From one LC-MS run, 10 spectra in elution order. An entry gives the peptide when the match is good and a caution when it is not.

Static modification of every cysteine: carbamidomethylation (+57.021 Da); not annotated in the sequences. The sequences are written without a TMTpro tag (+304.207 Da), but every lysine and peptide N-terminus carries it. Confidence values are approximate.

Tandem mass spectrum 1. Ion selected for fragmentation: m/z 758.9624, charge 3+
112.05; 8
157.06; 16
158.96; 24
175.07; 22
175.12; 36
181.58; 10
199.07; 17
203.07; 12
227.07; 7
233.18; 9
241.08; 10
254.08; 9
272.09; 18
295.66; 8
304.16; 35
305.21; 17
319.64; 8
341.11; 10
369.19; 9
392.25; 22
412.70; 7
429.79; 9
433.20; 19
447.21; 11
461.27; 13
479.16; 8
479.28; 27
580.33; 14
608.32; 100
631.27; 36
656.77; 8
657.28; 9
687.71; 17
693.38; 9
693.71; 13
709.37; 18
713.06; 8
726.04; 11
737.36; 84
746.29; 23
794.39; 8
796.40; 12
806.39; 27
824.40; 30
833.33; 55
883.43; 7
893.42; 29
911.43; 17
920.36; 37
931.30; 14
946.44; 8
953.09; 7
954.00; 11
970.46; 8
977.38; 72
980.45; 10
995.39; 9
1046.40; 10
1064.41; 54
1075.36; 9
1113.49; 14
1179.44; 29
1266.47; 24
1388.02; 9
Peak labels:
  175.12 y1 +R
  304.16 y2 +E
  433.20 y3 +E
  931.30 y7
  1075.36 y9 +GS
  392.25 b1 +S
  479.28 b2 +S
  608.32 b3 +E
  737.36 b4 +E
  824.40 b5 +S
  911.43 b6 +S
  1113.49 b8 +SD
  631.27 y5-H3PO4
  746.29 y6-H3PO4
  833.33 y7-H3PO4
  920.36 y8-H3PO4
  977.38 y9-H3PO4
  1064.41 y10-H3PO4
  1179.44 y11-H3PO4
  1266.47 y12-H3PO4
  461.27 b2-H2O
  806.39 b5-H2O
  893.42 b6-H2O
  980.45 b7-H2O
  580.33 a3
  709.37 a4
  796.40 a5
  883.43 a6
  157.06 int. SS-H2O
  175.07 int. SS
  203.07 int. SD
  305.21 cleaved tag
Best hit: SSEESSSDSGSSDS(ph)EEER
Est. probability: 0.99
PTMs: phosphorylation on S14 | Molecular formula: C76[13C]7H133N22[15N]2O48P

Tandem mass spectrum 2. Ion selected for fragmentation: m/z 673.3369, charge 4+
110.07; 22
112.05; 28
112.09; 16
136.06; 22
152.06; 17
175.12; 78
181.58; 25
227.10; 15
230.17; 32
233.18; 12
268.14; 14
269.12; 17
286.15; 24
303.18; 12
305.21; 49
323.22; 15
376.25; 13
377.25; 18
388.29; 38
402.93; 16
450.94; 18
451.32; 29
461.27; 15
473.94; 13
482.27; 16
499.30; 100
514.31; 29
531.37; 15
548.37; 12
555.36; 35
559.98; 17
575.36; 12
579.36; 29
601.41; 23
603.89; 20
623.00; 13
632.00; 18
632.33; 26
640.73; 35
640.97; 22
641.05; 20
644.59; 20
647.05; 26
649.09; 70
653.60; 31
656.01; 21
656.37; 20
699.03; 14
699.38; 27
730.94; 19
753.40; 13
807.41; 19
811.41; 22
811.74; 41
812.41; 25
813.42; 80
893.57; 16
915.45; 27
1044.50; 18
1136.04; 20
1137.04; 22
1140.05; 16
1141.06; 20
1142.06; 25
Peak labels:
  175.12 y1 +R
  303.18 y2 +Q
  499.30 y4 +PV
  699.38 y6 +AE
  915.45 y8 +SE
  1044.50 y9 +E
  450.94 b6(3+)
  286.15 y2-NH3
  482.27 y4-NH3
  1136.04 b14-H2O(2+)
  112.09 immonium R-NH3
  305.21 cleaved tag
Best hit: KQAREES(ph)EESEAEPVQR
Est. probability: 0.90
PTMs: phosphorylation on S7 | Molecular formula: C96[13C]14H183N28[15N]4O43P

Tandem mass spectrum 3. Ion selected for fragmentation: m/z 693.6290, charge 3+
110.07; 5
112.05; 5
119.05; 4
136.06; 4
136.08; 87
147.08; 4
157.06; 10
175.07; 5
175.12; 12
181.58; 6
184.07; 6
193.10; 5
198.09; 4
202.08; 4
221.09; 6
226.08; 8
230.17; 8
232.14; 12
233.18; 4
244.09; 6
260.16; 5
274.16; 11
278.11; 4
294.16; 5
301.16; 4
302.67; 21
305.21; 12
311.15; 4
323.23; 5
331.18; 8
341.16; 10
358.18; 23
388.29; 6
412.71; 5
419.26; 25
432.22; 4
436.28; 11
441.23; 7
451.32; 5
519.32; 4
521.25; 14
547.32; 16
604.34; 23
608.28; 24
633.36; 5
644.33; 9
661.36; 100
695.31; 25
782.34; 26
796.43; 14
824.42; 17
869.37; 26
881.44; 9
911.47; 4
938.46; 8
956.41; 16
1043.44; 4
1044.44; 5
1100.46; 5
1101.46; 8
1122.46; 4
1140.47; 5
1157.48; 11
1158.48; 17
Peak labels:
  175.12 y1 +R
  232.14 y2 +G
  419.26 b1 +N
  547.32 b2 +Q
  604.34 b3 +G
  661.36 b4 +G
  824.42 b5 +Y
  881.44 b6 +G
  938.46 b7 +G
  301.16 y3-H3PO4
  358.18 y4-H3PO4
  521.25 y5-H3PO4
  608.28 y6-H3PO4
  695.31 y7-H3PO4
  782.34 y8-H3PO4
  869.37 y9-H3PO4
  956.41 y10-H3PO4
  1043.44 y11-H3PO4
  1100.46 y12-H3PO4
  1157.48 y13-H3PO4
  644.33 b4-NH3
  519.32 a2
  633.36 a4
  796.43 a5
  147.08 int. SS-CO
  157.06 int. SS-H2O
  175.07 int. SS
  184.07 int. GGS-H2O
  193.10 int. GY-CO
  202.08 int. GGS
  221.09 int. GY
  278.11 int. GGY
  136.08 immonium Y
  305.21 cleaved tag
  1044.44 y11-H3PO4 isotope
Best hit: NQGGYGGSSSSSSYGS(ph)GR
Est. probability: 0.99
PTMs: phosphorylation on S16 | Molecular formula: C74[13C]7H125N24[15N]2O36P

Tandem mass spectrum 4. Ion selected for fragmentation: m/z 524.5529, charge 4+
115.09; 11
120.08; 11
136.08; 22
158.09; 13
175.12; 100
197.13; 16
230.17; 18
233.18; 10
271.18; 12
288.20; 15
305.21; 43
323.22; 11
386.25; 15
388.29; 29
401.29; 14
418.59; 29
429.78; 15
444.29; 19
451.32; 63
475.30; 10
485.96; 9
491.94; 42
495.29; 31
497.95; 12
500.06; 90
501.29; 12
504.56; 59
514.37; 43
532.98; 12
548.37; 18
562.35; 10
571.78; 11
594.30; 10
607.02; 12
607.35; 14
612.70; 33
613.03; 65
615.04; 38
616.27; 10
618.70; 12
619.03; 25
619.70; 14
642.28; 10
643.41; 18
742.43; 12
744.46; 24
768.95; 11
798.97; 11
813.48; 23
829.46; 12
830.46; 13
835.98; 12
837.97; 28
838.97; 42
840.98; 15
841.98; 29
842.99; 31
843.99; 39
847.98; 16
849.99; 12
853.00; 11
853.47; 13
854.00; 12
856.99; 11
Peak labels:
  175.12 y1 +R
  288.20 y2 +I
  401.29 y3 +L
  514.37 y4 +L
  643.41 y5 +E
  744.46 y6 +T
  158.09 y1-NH3
  271.18 y2-NH3
  813.48 y7-H3PO4
  768.95 y10-H3PO4(2+)
  607.35 b2-NH3
  742.43 b7-H3PO4(2+)
  798.97 b8-H3PO4(2+)
  500.06 p-H3PO4(4+)
  136.08 immonium Y
  305.21 cleaved tag
Best hit: RYQKS(ph)TELLIR
Est. probability: 0.95
PTMs: phosphorylation on S5 | Molecular formula: C78[13C]14H158N21[15N]4O27P

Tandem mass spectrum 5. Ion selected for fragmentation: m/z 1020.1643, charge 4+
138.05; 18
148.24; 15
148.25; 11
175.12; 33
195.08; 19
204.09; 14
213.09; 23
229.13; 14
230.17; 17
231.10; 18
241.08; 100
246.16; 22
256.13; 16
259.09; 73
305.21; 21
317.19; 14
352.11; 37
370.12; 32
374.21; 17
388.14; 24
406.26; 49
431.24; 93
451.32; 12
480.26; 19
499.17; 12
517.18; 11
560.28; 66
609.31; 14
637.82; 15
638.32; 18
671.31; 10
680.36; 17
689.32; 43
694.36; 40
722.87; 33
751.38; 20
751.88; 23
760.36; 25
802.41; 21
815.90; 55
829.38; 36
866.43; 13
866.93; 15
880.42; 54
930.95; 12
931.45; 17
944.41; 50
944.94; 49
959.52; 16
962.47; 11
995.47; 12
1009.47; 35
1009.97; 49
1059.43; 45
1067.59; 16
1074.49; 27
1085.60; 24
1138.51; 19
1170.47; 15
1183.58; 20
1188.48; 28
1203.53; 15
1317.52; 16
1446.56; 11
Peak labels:
  175.12 y1 +R
  246.16 y2 +A
  317.19 y3 +A
  374.21 y4 +G
  431.24 y5 +G
  560.28 y6 +E
  689.32 y7 +E
  760.36 y8 +A
  406.26 b1 +T
  959.52 b6
  480.26 b6(2+)
  609.31 b8(2+) +EE
  637.82 b9(2+) +G
  694.36 b10(2+) +L
  722.87 b11(2+) +G
  751.38 b12(2+) +G
  815.90 b13(2+) +E
  880.42 b14(2+) +E
  944.94 b15(2+) +E
  1009.47 b16(2+) +E
  1138.51 b18(2+) +EE
  229.13 y2-NH3
  671.31 y7-H2O
  829.38 y9-H3PO4
  944.41 y10-H3PO4
  1059.43 y11-H3PO4
  1188.48 y12-H3PO4
  1317.52 y13-H3PO4
  1446.56 y14-H3PO4
  231.10 int. EE-CO
  241.08 int. EE-H2O
  259.09 int. EE
  370.12 int. EEE-H2O
  388.14 int. EEE
  517.18 int. EEEE
  305.21 cleaved tag
  638.32 b9(2+) isotope
  751.88 b12(2+) isotope
  1009.97 b16(2+) isotope
Best hit: TPQRGDEEGLGGEEEEEEEEEEEDDS(ph)AEEGGAAR
Est. probability: 0.99
PTMs: phosphorylation on S26 | Molecular formula: C151[13C]7H243N42[15N]2O80P

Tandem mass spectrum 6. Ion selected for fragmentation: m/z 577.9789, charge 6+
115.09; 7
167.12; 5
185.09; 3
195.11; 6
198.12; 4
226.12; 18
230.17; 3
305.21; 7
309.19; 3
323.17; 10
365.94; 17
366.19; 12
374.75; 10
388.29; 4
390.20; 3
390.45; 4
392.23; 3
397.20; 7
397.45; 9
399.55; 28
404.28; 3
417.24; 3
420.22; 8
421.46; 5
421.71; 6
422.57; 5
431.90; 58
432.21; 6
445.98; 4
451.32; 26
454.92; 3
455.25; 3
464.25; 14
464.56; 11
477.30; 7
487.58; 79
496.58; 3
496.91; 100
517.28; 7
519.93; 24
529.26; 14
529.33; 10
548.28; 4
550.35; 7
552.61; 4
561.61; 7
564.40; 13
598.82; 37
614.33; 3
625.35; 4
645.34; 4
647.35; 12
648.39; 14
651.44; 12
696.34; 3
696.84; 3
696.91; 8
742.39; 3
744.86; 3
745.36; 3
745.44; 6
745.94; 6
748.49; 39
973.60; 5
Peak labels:
  451.32 y1 +K
  564.40 y2 +L
  651.44 y3 +S
  748.49 y4 +P
  374.75 y4(2+)
  973.60 y6 +PQ
  648.39 y9(2+) +PPQ
  696.91 y10(2+) +P
  745.44 y11(2+) +P
  404.28 b1 +V
  432.21 b8(3+)
  696.34 b9(2+) +P
  464.56 b9(3+)
  744.86 b10(2+) +P
  496.91 b10(3+)
  529.26 b11(3+) +P
  561.61 b12(3+) +P
  598.82 b8-H3PO4(2+)
  647.35 b9-H3PO4(2+)
  167.12 int. PP-CO
  185.09 int. PS
  195.11 int. PP
  198.12 int. PQ-CO
  226.12 int. PQ
  323.17 int. PPQ
  420.22 int. PPPQ
  517.28 int. PPPPQ
  548.28 int. PPQPQ
  614.33 int. PPPPPQ
  645.34 int. PPPQPQ
  305.21 cleaved tag
  696.84 b9(2+) isotope
  745.36 b10(2+) isotope
  745.94 y11(2+) isotope
Best hit: VISHDRDS(ph)PPPPPPPPPPPQPQPSLK
Est. probability: 0.80
Next best: VIS(ph)HDRDSPPPPPPPPPPPQPQPSLK (confidence 0.20)
The peaks do not settle the modification site.

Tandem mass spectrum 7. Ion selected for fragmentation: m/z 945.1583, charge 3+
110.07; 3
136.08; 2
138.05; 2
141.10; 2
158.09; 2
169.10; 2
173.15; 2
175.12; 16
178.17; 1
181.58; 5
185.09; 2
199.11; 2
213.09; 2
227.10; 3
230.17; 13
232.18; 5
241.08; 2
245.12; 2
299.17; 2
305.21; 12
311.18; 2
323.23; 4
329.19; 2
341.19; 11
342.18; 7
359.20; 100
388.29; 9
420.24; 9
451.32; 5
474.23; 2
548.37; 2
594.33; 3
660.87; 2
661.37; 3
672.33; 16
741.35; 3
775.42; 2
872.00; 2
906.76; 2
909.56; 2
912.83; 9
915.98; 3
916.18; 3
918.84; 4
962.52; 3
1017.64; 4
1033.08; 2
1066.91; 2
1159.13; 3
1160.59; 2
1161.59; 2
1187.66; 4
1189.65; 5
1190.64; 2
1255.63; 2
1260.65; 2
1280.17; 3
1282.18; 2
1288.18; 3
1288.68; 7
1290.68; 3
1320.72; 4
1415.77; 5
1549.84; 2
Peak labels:
  175.12 y1 +R
  359.20 y3 +PS
  474.23 y4 +D
  672.33 y6 +PT
  420.24 b1 +D
  909.56 b3 +GK
  1187.66 b5 +YD
  594.33 b5(2+)
  1415.77 b7 +LD
  158.09 y1-NH3
  245.12 y2-NH3
  341.19 y3-H2O
  342.18 y3-NH3
  741.35 y7-H3PO4
  1320.72 y9-H3PO4
  660.87 y9-H3PO4(2+)
  185.09 int. PS
  199.11 int. PT
  213.09 int. DP
  136.08 immonium Y
  305.21 cleaved tag
  661.37 y9-H3PO4(2+) isotope
Best hit: DGKYDLDFKS(ph)PTDPSR
Est. probability: 0.99
PTMs: phosphorylation on S10 | Molecular formula: C104[13C]21H197N24[15N]6O41P

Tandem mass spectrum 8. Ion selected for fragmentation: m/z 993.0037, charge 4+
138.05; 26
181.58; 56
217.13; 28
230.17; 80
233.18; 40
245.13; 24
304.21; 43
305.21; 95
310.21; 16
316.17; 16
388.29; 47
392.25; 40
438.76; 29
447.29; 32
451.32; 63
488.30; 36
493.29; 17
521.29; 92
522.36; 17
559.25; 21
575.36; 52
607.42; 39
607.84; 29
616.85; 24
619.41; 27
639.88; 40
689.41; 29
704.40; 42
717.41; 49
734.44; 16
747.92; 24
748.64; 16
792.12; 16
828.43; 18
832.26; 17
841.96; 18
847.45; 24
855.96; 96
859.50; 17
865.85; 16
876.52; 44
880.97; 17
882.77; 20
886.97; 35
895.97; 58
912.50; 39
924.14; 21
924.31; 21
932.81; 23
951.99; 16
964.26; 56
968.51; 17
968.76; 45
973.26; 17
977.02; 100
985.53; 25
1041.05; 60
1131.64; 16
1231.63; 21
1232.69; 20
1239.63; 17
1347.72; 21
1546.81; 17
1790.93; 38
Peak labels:
  451.32 y1 +K
  607.42 y2 +R
  304.21 y2(2+)
  876.52 y5 +GPD
  438.76 y5(2+)
  488.30 y6(2+) +V
  392.25 b1 +S
  521.29 b2 +E
  717.41 b4 +PV
  575.36 b5(2+) +K
  639.88 b6(2+) +E
  704.40 b7(2+) +E
  747.92 b8(2+) +S
  855.96 b10(2+) +SE
  912.50 b11(2+) +L
  977.02 b12(2+) +E
  1041.05 b13(2+) +Q
  859.50 y5-NH3
  1131.64 y8-H3PO4
  1232.69 y9-H3PO4
  616.85 y9-H3PO4(2+)
  1347.72 y10-H3PO4
  1546.81 y12-H3PO4
  1790.93 y14-H3PO4
  895.97 y14-H3PO4(2+)
  847.45 b10-NH3(2+)
  493.29 a2
  689.41 a4
  968.51 p-H3PO4(4+)
  217.13 int. PF-CO
  245.13 int. PF
  316.17 int. PFA
  559.25 int. PFAQD
  305.21 cleaved tag
  968.76 p-H3PO4(4+) isotope
Best hit: SEPVKEESSELEQPFAQDTSS(ph)VGPDRK
Est. probability: 0.45
Next best: SEPVKEESSELEQPFAQDTS(ph)SVGPDRK (confidence 0.45); SEPVKEESSELEQPFAQDT(ph)SSVGPDRK (confidence 0.05)
The peaks do not settle the modification site.

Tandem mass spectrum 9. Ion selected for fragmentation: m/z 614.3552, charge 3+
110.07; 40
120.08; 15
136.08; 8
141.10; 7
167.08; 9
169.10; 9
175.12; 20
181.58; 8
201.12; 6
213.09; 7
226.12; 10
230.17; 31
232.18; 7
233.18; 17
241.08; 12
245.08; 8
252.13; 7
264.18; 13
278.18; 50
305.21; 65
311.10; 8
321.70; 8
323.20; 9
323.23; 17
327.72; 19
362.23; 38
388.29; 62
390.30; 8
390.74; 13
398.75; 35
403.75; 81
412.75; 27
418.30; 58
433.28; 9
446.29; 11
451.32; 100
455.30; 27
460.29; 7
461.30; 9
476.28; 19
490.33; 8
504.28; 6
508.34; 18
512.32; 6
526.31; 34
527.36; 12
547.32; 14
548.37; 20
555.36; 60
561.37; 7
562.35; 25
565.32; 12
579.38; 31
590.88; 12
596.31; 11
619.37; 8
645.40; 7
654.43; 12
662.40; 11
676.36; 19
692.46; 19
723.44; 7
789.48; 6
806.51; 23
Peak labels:
  451.32 y1 +K
  579.38 y2 +Q
  692.46 y3 +L
  806.51 y4 +N
  418.30 b1 +L
  555.36 b2 +H
  278.18 b2(2+)
  654.43 b3 +V
  327.72 b3(2+)
  561.37 y2-H2O
  562.35 y2-NH3
  789.48 y4-NH3
  723.44 b4-H3PO4
  362.23 b4-H3PO4(2+)
  412.75 b5-H3PO4(2+)
  526.31 b7-H3PO4(2+)
  390.30 a1
  527.36 a2
  110.07 immonium H
  305.21 cleaved tag
Best hit: LHVS(ph)TINLQK
Est. probability: 0.95
PTMs: phosphorylation on S4 | Molecular formula: C67[13C]14H140N17[15N]4O24P

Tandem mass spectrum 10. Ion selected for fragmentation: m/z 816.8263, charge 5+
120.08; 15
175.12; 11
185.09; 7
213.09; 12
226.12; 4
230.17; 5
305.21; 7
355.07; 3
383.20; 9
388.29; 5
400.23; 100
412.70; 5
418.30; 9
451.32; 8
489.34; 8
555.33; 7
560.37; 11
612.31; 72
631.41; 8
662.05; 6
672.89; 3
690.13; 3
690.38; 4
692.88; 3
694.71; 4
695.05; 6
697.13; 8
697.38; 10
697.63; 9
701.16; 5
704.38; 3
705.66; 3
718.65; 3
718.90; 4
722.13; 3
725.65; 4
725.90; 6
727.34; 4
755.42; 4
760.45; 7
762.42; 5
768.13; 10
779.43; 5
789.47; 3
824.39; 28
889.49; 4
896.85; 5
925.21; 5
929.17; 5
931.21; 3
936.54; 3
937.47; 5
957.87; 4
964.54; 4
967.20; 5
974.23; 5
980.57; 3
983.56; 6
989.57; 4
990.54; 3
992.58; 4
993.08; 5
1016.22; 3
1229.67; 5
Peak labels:
  175.12 y1 +R
  400.23 y3 +PQ
  612.31 y5 +PD
  727.34 y6 +D
  824.39 y7 +P
  412.70 y7(2+)
  937.47 y8 +L
  418.30 b1 +L
  489.34 b2 +A
  560.37 b3 +A
  631.41 b4 +A
  760.45 b5 +E
  889.49 b6 +E
  990.54 b7 +T
  383.20 y3-NH3
  1229.67 b10-H3PO4
  185.09 int. PD-CO
  213.09 int. PD
  226.12 int. PQ
  120.08 immonium F
  305.21 cleaved tag
Best hit: LAAAEETAVS(ph)PRKS(ph)PRPAGPQLFLPDPDPQR
Est. probability: 0.85
PTMs: phosphorylation on S10 and phosphorylation on S14 | Molecular formula: C162[13C]14H287N45[15N]4O57P2

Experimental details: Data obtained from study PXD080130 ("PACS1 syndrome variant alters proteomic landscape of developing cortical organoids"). The sample under study is from Homo sapiens. Experimental condition: material: cortical organoids. Digest: trypsin. Spectra were recorded on Orbitrap Fusion Lumos using HCD fragmentation.